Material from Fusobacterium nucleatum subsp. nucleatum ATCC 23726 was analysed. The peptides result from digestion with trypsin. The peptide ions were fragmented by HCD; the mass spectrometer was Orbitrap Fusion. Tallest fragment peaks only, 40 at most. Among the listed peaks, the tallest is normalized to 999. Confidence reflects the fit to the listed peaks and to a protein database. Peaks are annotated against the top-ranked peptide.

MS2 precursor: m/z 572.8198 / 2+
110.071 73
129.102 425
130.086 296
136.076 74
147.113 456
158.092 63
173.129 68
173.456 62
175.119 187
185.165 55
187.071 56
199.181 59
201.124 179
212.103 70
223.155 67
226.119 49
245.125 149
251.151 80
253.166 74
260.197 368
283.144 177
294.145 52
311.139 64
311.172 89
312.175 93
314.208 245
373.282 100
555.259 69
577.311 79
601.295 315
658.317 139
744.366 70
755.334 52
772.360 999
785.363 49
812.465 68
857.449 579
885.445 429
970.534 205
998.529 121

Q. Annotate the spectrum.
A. y1-H2O (129.102), y1-NH3 (130.086), y1 (147.113), b2-NH3 (253.166), y2 (260.197), y3 (373.282), b5 (601.295), b6 (658.317), a7 (744.366), b7-NH3 (755.334), b7 (772.360), a8 (857.449), b8 (885.445), a9 (970.534), b9 (998.529)

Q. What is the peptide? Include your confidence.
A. IRDTN[+0.9840]GNLLK
Confidence in the match: strong, 95%

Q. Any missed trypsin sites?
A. Total missed: 1 (after R2).

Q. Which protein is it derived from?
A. Autotransporter beta-domain protein (HMPREF0397_0697, D5RBW2), residues 1504 to 1513.

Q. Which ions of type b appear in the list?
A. b5, b6, b7, b8 and b9.